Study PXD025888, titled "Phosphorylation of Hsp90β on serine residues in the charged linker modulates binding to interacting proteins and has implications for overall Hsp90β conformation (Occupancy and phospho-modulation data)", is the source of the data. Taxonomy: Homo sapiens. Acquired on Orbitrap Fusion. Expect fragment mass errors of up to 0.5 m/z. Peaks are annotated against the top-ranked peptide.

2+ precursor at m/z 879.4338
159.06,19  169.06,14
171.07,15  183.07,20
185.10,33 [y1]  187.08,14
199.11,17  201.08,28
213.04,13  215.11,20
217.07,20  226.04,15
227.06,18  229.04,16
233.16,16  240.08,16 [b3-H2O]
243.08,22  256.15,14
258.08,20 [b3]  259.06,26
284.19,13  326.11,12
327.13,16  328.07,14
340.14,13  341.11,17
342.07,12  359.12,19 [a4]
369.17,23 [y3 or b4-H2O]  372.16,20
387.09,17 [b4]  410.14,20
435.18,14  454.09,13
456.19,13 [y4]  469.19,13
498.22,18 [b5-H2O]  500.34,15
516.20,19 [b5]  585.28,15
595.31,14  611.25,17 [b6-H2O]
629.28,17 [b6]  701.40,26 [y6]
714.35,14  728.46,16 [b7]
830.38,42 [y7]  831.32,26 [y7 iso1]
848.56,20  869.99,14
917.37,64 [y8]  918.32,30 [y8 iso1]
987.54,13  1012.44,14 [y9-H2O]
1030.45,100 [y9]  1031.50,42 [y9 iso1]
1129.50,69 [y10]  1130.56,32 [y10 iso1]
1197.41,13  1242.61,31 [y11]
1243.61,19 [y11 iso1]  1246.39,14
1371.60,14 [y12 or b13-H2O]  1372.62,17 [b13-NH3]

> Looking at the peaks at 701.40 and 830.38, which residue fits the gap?
The step is 128.98; glutamate (E) has residue mass 129.04 and matches it.

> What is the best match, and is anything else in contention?
SGLEELVLSEMNSPSR[Label:13C(6)15N(4)] [almost certain, 99%]

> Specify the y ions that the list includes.
y1, y4, y6, y7, y8, y9, y10 and y11.

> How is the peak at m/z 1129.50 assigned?
You are looking at y10 at m/z 1129.50, which corresponds to the last 10 residues (VLSEMNSPSR), charge 1+.

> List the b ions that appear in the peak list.
b3, b4, b5, b6 and b7.

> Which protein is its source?
GRIP1-associated protein 1 (GRIPAP1, Q4V328), residues 643 to 658.